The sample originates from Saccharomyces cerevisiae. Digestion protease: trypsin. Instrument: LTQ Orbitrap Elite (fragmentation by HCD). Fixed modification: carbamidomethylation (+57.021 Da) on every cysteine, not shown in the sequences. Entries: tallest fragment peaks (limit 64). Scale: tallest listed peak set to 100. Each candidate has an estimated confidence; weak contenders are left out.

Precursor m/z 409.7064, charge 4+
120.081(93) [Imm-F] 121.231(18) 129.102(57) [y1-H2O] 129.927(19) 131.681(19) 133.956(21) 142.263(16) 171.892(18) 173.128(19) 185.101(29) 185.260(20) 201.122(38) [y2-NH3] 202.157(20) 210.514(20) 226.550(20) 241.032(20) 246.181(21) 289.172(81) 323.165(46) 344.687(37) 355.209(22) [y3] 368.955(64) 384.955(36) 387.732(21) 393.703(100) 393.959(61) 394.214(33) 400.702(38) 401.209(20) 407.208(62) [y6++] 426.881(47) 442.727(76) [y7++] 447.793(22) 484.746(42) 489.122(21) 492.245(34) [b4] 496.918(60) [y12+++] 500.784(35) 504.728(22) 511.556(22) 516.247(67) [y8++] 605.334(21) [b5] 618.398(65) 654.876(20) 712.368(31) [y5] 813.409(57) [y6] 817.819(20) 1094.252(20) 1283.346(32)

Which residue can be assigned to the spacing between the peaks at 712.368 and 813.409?
The difference is 101.041, which corresponds to threonine (T), residue mass 101.048.

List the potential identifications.
FKESLM[Oxidation]ATEK[Succinyl]HAK (confidence 0.99)